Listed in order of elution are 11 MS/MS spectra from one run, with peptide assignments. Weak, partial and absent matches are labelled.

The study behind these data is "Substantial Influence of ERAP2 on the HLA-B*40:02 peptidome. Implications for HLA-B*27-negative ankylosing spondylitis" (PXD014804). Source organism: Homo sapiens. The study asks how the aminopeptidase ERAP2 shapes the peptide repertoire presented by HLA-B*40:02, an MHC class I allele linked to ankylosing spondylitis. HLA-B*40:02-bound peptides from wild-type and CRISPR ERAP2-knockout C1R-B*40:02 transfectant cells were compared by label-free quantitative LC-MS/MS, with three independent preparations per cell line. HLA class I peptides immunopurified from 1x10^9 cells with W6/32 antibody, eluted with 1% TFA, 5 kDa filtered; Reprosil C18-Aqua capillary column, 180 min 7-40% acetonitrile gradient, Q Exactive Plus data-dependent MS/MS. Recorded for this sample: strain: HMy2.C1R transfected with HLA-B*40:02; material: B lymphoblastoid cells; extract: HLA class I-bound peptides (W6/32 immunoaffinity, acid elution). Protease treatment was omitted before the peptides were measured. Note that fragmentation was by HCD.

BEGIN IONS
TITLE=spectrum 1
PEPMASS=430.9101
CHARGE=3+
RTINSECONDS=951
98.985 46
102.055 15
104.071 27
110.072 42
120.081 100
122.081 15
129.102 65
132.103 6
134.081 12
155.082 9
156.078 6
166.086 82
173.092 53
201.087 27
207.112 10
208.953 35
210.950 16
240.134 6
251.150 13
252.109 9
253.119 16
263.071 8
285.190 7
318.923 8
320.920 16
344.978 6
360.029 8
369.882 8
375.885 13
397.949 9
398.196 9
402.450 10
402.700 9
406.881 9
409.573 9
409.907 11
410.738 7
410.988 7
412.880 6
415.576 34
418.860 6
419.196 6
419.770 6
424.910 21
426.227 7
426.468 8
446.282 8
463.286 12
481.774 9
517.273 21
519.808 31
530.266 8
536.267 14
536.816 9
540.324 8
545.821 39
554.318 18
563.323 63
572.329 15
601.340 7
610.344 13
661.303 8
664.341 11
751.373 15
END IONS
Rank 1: AEKKRPKAESF [99%]
Modified residues: none | Explained intensity: 44% | Bond coverage: 6 of 10 | Species: Homo sapiens
Peaks accounted for: 102.06 [imm E] | 120.08 [imm F] | 166.09 [y1] | 173.09 [a2] | 201.09 [b2] | 253.12 [y2] | 419.77 [b7++] | 424.91 [precursor-H2O+++] | 446.28 [b8-H2O++] | 481.77 [y8++] | 519.81 [b9++] | 536.82 [y9-H2O++] | 545.82 [y9++] | 554.32 [b10-H2O++] | 563.32 [b10++] | 601.34 [y10-H2O++] | 610.34 [y10++]

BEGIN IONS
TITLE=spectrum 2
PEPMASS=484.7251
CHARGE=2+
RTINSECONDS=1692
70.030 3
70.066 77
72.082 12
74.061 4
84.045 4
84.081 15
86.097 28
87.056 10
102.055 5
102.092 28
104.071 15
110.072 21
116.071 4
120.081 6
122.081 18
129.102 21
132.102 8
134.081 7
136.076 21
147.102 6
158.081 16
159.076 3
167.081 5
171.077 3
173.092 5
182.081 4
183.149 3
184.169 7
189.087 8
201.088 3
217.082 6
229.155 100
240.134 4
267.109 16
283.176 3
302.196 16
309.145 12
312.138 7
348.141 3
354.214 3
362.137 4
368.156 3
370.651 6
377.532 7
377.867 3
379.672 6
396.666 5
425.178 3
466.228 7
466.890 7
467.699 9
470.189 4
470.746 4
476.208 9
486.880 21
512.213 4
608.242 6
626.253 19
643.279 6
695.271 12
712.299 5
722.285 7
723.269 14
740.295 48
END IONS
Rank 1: HETGSNNPL [99%]
Modified residues: none | Explained intensity: 53% | Bond coverage: 7 of 8 | Species: Homo sapiens
Peaks accounted for: 70.07 [imm P] | 74.06 [imm T] | 84.05 [imm E-H2O] | 86.10 [imm L/I] | 87.06 [imm N] | 102.06 [imm E] | 110.07 [imm H] | 132.10 [y1] | 159.08 [internal-TG] | 229.16 [y2] | 267.11 [b2] | 362.14 [b7-NH3++] | 368.16 [b3] | 370.65 [b7++] | 425.18 [b4] | 476.21 [precursor-NH3++] | 512.21 [b5] | 608.24 [b6-H2O] | 626.25 [b6] | 712.30 [a7] | 722.29 [b7-H2O] | 723.27 [b7-NH3] | 740.30 [b7]

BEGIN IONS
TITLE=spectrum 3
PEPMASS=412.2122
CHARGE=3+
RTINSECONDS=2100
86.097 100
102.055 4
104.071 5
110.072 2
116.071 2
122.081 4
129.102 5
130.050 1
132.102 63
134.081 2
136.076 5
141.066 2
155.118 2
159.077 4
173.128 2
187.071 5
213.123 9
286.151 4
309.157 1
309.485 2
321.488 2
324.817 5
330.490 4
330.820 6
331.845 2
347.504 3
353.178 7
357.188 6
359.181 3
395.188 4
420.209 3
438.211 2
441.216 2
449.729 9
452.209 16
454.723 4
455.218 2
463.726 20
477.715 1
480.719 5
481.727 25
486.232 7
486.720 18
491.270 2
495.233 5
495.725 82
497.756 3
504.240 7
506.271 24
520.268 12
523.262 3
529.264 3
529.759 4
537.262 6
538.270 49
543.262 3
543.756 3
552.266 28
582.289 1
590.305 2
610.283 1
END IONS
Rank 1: REAEM[Oxidation]RNSIL [99%]
Modified residues: oxidation on M5 | Explained intensity: 55% | Bond coverage: 7 of 9 | Species: Homo sapiens
Peaks accounted for: 86.10 [imm L/I] | 102.06 [imm E] | 132.10 [y1] | 286.15 [b2] | 357.19 [b3] | 395.19 [b6++] | 452.21 [b7++] | 486.23 [b4] | 486.72 [b8-H2O++] | 495.73 [b8++] | 543.26 [b9-H2O++] | 543.76 [b9-NH3++] | 552.27 [b9++]

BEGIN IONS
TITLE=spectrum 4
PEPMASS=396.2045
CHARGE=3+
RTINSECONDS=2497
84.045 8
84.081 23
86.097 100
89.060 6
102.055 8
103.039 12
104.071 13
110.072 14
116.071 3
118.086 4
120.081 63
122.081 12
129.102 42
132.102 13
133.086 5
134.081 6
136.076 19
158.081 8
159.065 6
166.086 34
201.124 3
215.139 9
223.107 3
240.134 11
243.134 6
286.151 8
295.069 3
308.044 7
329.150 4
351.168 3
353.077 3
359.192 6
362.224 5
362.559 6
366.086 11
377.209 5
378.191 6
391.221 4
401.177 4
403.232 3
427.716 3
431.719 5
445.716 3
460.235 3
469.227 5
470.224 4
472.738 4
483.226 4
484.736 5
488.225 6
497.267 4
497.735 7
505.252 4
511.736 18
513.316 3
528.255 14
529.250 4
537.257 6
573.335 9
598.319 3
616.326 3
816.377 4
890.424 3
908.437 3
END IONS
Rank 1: IEKETKEYF [98%]
Modified residues: none | Explained intensity: 49% | Bond coverage: 5 of 8 | Species: Homo sapiens
Peaks accounted for: 84.05 [imm E-H2O] | 84.08 [imm K-NH3] | 86.10 [imm L/I] | 102.06 [imm E] | 120.08 [imm F] | 136.08 [imm Y] | 166.09 [y1] | 215.14 [a2] | 243.13 [b2] | 329.15 [y2] | 359.19 [internal-KET] | 472.74 [y7++] | 528.26 [y8-H2O++] | 537.26 [y8++] | 816.38 [y6]

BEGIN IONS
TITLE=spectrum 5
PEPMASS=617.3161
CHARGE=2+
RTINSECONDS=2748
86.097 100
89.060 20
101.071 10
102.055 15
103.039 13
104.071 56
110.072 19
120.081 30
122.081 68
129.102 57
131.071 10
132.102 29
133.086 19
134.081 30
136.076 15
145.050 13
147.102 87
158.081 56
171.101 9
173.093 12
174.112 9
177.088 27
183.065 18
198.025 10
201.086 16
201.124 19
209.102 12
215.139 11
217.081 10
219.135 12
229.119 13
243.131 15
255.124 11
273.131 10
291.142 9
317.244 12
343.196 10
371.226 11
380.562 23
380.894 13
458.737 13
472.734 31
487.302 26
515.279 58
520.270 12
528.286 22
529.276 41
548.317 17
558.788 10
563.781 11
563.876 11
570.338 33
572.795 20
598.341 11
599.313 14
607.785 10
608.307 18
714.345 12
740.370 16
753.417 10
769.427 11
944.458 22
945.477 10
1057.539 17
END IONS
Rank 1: REKNPDGFLSA [98%]
Modified residues: none | Explained intensity: 27% | Bond coverage: 5 of 10 | Species: Homo sapiens
Peaks accounted for: 86.10 [imm L/I] | 102.06 [imm E] | 120.08 [imm F] | 177.09 [y2] | 472.73 [b8++] | 520.27 [b9-H2O++] | 528.29 [b4] | 529.28 [b9++] | 563.78 [b10-H2O++] | 572.80 [b10++] | 608.31 [precursor-H2O++] | 740.37 [b6] | 944.46 [b8] | 1057.54 [b9]

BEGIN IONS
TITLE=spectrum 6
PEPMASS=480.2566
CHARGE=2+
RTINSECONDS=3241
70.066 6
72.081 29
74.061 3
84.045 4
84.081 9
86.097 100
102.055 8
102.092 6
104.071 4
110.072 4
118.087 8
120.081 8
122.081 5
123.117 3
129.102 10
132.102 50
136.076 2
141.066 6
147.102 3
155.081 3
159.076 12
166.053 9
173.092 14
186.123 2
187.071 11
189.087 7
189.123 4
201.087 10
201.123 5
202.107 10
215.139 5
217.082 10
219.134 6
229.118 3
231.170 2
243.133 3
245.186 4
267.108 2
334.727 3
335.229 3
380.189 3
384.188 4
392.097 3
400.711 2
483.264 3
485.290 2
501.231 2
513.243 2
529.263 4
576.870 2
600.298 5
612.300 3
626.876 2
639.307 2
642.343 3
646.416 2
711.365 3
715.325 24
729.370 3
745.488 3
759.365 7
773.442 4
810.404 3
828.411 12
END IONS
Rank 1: GEGKEVDIL [50%] or DALSNVDLL [50%]
The fragments do not clearly separate these candidates.
Peaks accounted for, taking the likeliest candidate: 72.08 [imm V] | 84.05 [imm E-H2O] | 84.08 [imm K-NH3] | 86.10 [imm L/I] | 102.06 [imm E] | 132.10 [y1] | 159.08 [a2] | 186.12 [internal-GK] | 187.07 [b2] | 201.12 [internal-EV-CO] | 229.12 [internal-EV] | 245.19 [y2] | 501.23 [b5] | 600.30 [b6] | 715.33 [b7] | 773.44 [y7] | 810.40 [b8-H2O] | 828.41 [b8]

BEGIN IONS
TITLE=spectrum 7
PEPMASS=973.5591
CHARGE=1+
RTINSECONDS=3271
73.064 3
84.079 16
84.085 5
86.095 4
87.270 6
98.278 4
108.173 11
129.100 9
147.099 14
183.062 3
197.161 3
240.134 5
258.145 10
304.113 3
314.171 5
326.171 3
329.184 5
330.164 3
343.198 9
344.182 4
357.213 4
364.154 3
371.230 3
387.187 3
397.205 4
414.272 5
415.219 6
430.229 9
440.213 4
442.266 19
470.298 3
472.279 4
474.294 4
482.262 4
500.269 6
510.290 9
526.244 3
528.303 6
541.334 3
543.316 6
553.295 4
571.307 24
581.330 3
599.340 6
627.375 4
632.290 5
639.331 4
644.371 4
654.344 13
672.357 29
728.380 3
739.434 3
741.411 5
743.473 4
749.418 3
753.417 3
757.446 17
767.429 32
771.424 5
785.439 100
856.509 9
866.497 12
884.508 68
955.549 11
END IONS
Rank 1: TEVGLVEKV [90%]
Modified residues: none | Explained intensity: 13% | Bond coverage: 6 of 8 | Species: Homo sapiens
Peaks accounted for: 84.08 [imm K-NH3] | 86.10 [imm L/I] | 330.16 [b3] | 357.21 [y3-H2O] | 387.19 [b4] | 472.28 [a5] | 474.29 [y4] | 482.26 [b5-H2O] | 500.27 [b5] | 581.33 [b6-H2O] | 599.34 [b6] | 627.38 [y6-NH3] | 728.38 [b7] | 743.47 [y7] | 955.55 [precursor-H2O]
Likely also present: KEAIETIVA (1+, m/z 973.56): 258.15 [b2] | 329.18 [b3] | 442.27 [b4] | 571.31 [b5] | 672.36 [b6] | 785.44 [b7] | 884.51 [b8]

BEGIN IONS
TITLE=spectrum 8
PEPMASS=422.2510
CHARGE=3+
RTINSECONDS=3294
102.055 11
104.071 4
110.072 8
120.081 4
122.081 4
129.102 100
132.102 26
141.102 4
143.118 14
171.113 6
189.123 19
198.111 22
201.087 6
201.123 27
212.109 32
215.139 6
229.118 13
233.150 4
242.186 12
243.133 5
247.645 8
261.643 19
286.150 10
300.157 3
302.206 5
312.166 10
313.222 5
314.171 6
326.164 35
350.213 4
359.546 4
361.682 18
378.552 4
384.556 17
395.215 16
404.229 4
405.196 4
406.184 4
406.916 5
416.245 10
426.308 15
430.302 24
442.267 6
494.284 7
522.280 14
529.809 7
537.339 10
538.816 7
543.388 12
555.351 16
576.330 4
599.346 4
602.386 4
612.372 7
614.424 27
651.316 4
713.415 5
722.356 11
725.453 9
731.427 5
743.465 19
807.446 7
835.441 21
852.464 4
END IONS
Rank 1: REHVEAIKIGL [99%]
Modified residues: none | Explained intensity: 63% | Bond coverage: 9 of 10 | Species: Homo sapiens
Peaks accounted for: 102.06 [imm E] | 110.07 [imm H] | 132.10 [y1] | 171.11 [y2-H2O] | 189.12 [y2] | 201.09 [internal-EA] | 201.12 [internal-VE-CO] | 212.11 [b3++] | 229.12 [internal-VE] | 242.19 [internal-IK] | 261.64 [b4++] | 286.15 [b2] | 300.16 [internal-VEA] | 302.21 [y3] | 313.22 [internal-AIK] | 314.17 [internal-EAI] | 326.16 [b5++] | 361.68 [b6++] | 395.22 [a3] | 405.20 [b3-H2O] | 406.18 [b3-NH3] | 416.25 [precursor-H2O+++] | 426.31 [internal-AIKI] | 430.30 [y4] | 442.27 [internal-EAIK] | 494.28 [a4] | 522.28 [b4] | 529.81 [b9-H2O++] | 538.82 [b9++] | 543.39 [y5] | 614.42 [y6] | 651.32 [b5] | 722.36 [b6] | 725.45 [y7-H2O] | 743.47 [y7] | 807.45 [a7] | 835.44 [b7]

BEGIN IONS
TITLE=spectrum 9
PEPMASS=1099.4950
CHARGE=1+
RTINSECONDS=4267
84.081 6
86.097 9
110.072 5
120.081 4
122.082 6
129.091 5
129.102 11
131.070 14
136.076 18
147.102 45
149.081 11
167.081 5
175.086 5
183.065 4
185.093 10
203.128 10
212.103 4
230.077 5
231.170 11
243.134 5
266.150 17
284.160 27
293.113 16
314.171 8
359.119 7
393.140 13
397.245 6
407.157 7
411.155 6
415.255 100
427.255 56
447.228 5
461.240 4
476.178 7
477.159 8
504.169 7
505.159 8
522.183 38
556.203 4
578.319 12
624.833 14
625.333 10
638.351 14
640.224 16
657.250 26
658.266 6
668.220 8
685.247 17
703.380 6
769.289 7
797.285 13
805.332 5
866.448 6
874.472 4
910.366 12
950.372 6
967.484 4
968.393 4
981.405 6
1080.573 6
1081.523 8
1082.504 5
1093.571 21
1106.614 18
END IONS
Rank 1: YENDYPSVI [99%]
Modified residues: none | Explained intensity: 44% | Bond coverage: 6 of 8 | Species: Homo sapiens
Peaks accounted for: 86.10 [imm L/I] | 136.08 [imm Y] | 231.17 [y2] | 266.15 [internal-PSV-H2O] | 284.16 [internal-PSV] | 293.11 [b2] | 359.12 [internal-END] | 393.14 [internal-NDY] | 397.25 [y4-H2O] | 407.16 [b3] | 415.26 [y4] | 504.17 [b4-H2O] | 505.16 [b4-NH3] | 522.18 [b4] | 578.32 [y5] | 657.25 [a5] | 668.22 [b5-NH3] | 685.25 [b5] | 968.39 [b8]

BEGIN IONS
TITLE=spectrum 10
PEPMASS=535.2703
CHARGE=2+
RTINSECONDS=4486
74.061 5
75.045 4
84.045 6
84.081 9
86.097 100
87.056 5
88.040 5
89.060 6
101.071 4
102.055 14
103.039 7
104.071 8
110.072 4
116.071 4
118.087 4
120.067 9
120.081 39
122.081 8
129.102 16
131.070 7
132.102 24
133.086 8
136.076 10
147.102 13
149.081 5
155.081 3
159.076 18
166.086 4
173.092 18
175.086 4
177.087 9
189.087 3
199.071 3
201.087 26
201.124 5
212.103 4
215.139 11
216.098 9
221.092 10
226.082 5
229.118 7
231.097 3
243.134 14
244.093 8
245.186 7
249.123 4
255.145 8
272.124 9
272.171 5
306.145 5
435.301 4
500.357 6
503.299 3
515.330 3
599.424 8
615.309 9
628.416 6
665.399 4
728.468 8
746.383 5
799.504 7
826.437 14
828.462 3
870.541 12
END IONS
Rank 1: NEFKNIFGT [95%]
Modified residues: none | Explained intensity: 40% | Bond coverage: 4 of 8
Peaks accounted for: 74.06 [imm T] | 84.05 [imm E-H2O] | 84.08 [imm K-NH3] | 86.10 [imm L/I] | 87.06 [a1] | 102.06 [y1-H2O] | 120.07 [y1] | 120.08 [imm F] | 159.08 [y2-H2O] | 177.09 [y2] | 216.10 [a2] | 226.08 [b2-H2O] | 244.09 [b2] | 306.15 [y3-H2O] | 503.30 [internal-FKNI] | 746.38 [b6]
Likely also present: AEAAEVILRV (2+, m/z 535.81): 118.09 [y1] | 201.09 [b2] | 272.12 [b3] | 500.36 [y4] | 599.42 [y5] | 728.47 [y6] | 799.50 [y7] | 870.54 [y8]

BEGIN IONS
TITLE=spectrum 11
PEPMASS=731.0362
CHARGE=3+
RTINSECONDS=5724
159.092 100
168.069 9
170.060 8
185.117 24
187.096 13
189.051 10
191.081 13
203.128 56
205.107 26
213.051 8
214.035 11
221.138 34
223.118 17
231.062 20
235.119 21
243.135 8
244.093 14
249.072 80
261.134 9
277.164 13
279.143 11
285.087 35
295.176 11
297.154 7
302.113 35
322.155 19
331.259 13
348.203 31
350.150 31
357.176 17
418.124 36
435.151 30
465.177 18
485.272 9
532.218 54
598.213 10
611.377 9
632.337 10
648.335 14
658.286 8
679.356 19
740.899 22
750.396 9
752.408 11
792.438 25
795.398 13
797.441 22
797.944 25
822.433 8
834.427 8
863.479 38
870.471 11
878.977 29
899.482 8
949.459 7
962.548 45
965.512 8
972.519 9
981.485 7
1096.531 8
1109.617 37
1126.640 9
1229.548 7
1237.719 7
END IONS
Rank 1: LPHPYAIAVFKNEIYWDD [99%]
Modified residues: none | Explained intensity: 56% | Bond coverage: 11 of 17 | Species: Homo sapiens
Peaks accounted for: 159.09 [imm W] | 231.06 [y2-H2O] | 235.12 [internal-PH] | 243.14 [internal-EI] | 244.09 [internal-NE] | 249.07 [y2] | 302.11 [internal-WD] | 322.16 [internal-YW-CO] | 348.20 [b3] | 350.15 [internal-YW] | 357.18 [internal-NEI] | 435.15 [y3] | 465.18 [internal-YWD] | 485.27 [internal-KNEI] | 598.21 [y4] | 679.36 [b6] | 740.90 [b13++] | 792.44 [b7] | 797.44 [b14++] | 797.94 [b14++ 13C] | 863.48 [b8] | 870.47 [b15-NH3++] | 878.98 [b15++] | 962.55 [b9] | 1109.62 [b10] | 1229.55 [y9] | 1237.72 [b11]